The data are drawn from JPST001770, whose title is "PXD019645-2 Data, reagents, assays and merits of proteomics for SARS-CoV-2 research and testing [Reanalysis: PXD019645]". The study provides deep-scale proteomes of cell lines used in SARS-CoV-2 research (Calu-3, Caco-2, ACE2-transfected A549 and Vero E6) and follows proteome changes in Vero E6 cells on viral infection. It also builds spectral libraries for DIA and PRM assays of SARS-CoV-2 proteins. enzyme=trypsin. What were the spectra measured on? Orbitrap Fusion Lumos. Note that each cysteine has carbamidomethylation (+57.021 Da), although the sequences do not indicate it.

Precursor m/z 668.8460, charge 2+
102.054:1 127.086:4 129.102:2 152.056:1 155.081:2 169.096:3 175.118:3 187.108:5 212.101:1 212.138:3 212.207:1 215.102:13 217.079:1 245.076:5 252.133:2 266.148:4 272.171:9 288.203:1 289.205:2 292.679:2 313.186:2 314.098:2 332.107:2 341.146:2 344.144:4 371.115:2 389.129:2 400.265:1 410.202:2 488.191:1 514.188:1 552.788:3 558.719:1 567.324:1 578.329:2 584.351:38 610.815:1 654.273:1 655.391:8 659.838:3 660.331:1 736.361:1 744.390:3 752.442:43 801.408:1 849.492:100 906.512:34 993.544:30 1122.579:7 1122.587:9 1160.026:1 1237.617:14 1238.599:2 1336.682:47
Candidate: VDESGPPAPSKPR
Match confidence: 99%
Molecular formula: C57H93N17O20 | Precursor error: -0.6 ppm | Precursor neutral mass: 1335.677 Da | Residues the ladder does not order: P9-S10
Ion assignments: 102.054 = imm(E); 127.086 = int(GP-28); 155.081 = int(GP); 169.096 = int(PA); 175.118 = y1; 187.108 = a2; 215.102 = b2; 217.079 = int(ES); 245.076 = int(DE); 252.133 = int(GPP); 266.148 = int(PPA); 272.171 = y2; 313.186 = int(PSK); 314.098 = int(DES-18); 332.107 = int(DES); 344.144 = b3; 389.129 = int(DESG); 400.265 = y3; 552.788 = y11-18^2; 567.324 = y5-17; 578.329 = int(PPAPSK); 584.351 = y5; 655.391 = y6; 659.838 = parent-18^2; 660.331 = parent-17^2; 752.442 = y7; 849.492 = y8; 906.512 = y9; 993.544 = y10; 1122.587 = y11; 1237.617 = y12; 1336.682 = parent